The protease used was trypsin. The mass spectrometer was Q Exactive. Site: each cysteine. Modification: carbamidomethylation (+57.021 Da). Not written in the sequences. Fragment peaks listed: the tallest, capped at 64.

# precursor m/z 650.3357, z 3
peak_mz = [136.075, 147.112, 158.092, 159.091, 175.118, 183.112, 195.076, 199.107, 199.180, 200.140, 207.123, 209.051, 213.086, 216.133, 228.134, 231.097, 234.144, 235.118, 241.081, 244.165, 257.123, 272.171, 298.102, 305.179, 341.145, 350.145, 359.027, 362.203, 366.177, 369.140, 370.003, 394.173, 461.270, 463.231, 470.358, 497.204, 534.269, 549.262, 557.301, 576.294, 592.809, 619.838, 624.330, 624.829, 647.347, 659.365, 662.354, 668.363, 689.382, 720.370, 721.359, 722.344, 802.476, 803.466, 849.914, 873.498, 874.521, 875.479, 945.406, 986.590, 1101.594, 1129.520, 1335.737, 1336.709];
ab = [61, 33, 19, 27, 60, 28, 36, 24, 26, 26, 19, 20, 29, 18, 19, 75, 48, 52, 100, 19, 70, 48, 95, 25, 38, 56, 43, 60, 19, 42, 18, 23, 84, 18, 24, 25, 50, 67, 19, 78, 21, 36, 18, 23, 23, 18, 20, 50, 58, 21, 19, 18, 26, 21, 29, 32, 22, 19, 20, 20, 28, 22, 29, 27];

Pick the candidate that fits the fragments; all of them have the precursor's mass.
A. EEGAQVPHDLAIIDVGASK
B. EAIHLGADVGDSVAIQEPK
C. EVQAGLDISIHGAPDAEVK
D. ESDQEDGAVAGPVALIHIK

(A)
b and y ions matched to peaks: 14 for A, 2 for B, 1 for C and 1 for D.

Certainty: 0.99
Annotation:
| m/z | ion |
|---|---|
| 241.081 | b2-H2O |
| 298.102 | b3-H2O |
| 461.270 | y5 |
| 576.294 | y6 |
| 231.097 | a2 |
| 257.123 | internal GAQ |
| 362.203 | y4 |
| 689.382 | y7 |
| 350.145 | internal PHD |
| 235.118 | internal PH |
| 668.363 | y13^2+ |
| 234.144 | y2 |
| 369.140 | b4-H2O |
| 619.838 | y12^2+ |
| 147.112 | y1 |
| 873.498 | y9 |
| 1335.737 | y13 |
| 849.914 | b17-NH3^2+ |
| 1101.594 | y11 |
| 802.476 | y8 |
| 200.140 | internal QV-CO |
| 497.204 | b5-H2O |
| 305.179 | y3 |
| 647.347 | internal PHDLAI |
| 1129.520 | b11-H2O |
| 945.406 | b9-H2O |
| 986.590 | y10 |
| 207.123 | internal PH-CO |
| 366.177 | internal HDL |
| 228.134 | internal QV |
| 463.231 | internal PHDL |
| 659.365 | y13-H2O^2+ |
| 216.133 | y2-H2O |